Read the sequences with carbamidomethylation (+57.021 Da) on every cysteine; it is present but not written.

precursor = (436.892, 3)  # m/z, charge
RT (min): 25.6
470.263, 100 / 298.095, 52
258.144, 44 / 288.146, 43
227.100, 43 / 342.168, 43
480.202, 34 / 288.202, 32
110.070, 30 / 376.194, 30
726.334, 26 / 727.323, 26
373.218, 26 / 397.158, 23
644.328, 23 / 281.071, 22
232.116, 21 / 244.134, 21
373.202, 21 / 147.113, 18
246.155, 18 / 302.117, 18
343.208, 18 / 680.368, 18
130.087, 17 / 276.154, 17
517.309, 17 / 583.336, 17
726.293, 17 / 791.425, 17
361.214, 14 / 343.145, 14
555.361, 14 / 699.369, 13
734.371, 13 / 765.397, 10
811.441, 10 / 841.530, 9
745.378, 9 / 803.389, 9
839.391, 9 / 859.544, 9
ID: HCVTLDLPPEK [99%]
Modified residues: only the fixed ones | Molecular formula: C57H93N15O18S | Matched intensity: 49% | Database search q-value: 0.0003 | Taxon: Mus musculus | Measured neutral mass: 1307.654 Da | Stretches of unproven order: H1-C2, L5-D6
Ion assignments: 147.11 [y1]; 276.15 [y2]; 373.20 [y3]; 470.26 [y4]; 583.34 [y5]; 811.44 [y7]; 298.10 [b2]; 397.16 [b3]; 726.33 [b6]; 839.39 [b7]; 130.09 [y1-NH3]; 258.14 [y2-H2O]; 680.37 [y6-H2O]; 480.20 [b4-H2O]; 227.10 [internal PE]; 110.07 [immonium H]

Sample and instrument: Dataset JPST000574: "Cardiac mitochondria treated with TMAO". Species sampled: Mus musculus. The sample: run type: fraction series; material: cardiac mitochondria; extract: SDS-PAGE in-gel tryptic digest. The proteins were cleaved with trypsin. Run on TripleTOF 5600.